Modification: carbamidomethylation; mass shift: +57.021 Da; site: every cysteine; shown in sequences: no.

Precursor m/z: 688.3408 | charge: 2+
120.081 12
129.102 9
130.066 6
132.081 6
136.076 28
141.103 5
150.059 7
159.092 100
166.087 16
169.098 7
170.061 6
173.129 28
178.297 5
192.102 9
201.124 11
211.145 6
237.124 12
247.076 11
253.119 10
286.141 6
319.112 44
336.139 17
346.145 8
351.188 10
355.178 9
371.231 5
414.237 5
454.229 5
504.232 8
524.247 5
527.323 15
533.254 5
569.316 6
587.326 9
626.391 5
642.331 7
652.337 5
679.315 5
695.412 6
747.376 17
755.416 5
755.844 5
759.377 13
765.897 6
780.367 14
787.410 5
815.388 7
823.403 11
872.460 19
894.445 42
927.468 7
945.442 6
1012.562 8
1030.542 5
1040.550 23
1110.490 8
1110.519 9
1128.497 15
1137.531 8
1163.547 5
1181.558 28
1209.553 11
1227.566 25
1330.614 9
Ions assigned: y1 (150.059), W immonium (159.092), b2 (247.076), internal LGD (286.141), y2 (336.139), b3 (346.145), internal PAW (355.178), internal KLGD (414.237), y4 (504.232), b5-H2O (569.316), b5 (587.326), b7 (759.377), b8 (872.460), a10 (1012.562), y9 (1030.542), b10 (1040.550)
Best candidate: MDVKLGDLPAWM (very high)
Chemical formula: C62H98N14O17S2
Theoretical neutral mass: 1374.6676 Da
Mass error: -0.4 ppm
Explained intensity: 32%
Cleavages seen: 7 of 11
Protein match: Putative ATP synthase subunit f, mitochondrial (R53.4, Q22021)
Location: 75-86
Species: Caenorhabditis elegans
Peptide ends: one end was not made by the enzyme
Stretches of unproven order: M1-D2, K4-L5, G6-D7, P9-A10

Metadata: Origin (species): Caenorhabditis elegans. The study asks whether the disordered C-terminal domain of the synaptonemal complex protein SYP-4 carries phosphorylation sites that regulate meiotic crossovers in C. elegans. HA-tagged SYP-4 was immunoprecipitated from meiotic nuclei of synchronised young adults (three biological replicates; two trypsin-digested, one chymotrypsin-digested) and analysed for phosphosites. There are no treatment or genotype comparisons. Conditions of this sample: strain: syp-4::ha(ie29); gfp::cosa-1(meIs8); genotype: HA-tagged SYP-4, GFP-tagged COSA-1; material: meiotic nuclei from germline; time: young adult (48 hours after L1); medium: peptone-enriched nematode growth medium with E. coli OP50; treatment: bait: anti-HA antibody (SYP-4::HA); extract: anti-HA immunoprecipitation, in-gel digestion. The digestion used chymotrypsin.